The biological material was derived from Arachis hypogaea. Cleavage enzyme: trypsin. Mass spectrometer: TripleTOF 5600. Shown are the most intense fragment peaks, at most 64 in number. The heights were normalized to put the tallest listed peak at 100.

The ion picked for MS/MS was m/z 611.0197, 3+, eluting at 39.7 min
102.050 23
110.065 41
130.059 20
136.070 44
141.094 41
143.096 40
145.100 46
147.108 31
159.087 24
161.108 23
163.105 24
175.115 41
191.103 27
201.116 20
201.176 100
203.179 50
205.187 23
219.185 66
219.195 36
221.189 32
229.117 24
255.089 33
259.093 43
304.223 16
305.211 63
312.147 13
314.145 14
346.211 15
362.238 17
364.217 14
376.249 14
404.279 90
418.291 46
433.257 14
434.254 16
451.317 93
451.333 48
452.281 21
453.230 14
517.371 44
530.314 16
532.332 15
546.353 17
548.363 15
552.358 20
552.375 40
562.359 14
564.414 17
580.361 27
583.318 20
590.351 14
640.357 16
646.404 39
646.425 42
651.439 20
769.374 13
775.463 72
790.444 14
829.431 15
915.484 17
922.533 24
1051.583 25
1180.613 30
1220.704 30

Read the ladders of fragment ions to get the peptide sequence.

The 3+ precursor ion, m/z 611.0197, has neutral mass 1830.037 Da.

Beginning at water plus a proton (19.018), read the y ions from the C-terminus:
y1 451.317: +432.299 = K(+304.21)
y2 552.358: +101.041 = T
y3 651.439: +99.081 = V
Mass difference, last y ion to MH+: 1179.61 = a stretch that the mass alone does not identify

b ions: N-terminus first, starting mass one proton (1.007):
b1 404.279: +403.272 = V with the terminal +304.21
b2 517.371: +113.092 = L/I
b3 646.404: +129.033 = E
b4 775.463: +129.059 = E
b5 922.533: +147.070 = F
b6 1051.583: +129.050 = E
b7 1180.613: +129.030 = E
Subtracting water and the last b ion from MH+: 632.42 = a stretch that the mass alone does not identify

The matched peptide reads [+304.2054]-VIEEFEEVTK[+304.2054] and has a calculated mass of 1830.024 Da. Caveat: nothing in these steps tells L from I.

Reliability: 99%
Fragment assignments: y1 +K[+304.2054] = 451.317, y2 +T = 552.358, y3 +V = 651.439, b1 +[+304.2054]-V = 404.279, b2 +I = 517.371, b3 +E = 646.404, b4 +E = 775.463, b5 +F = 922.533, b6 +E = 1051.583, b7 +E = 1180.613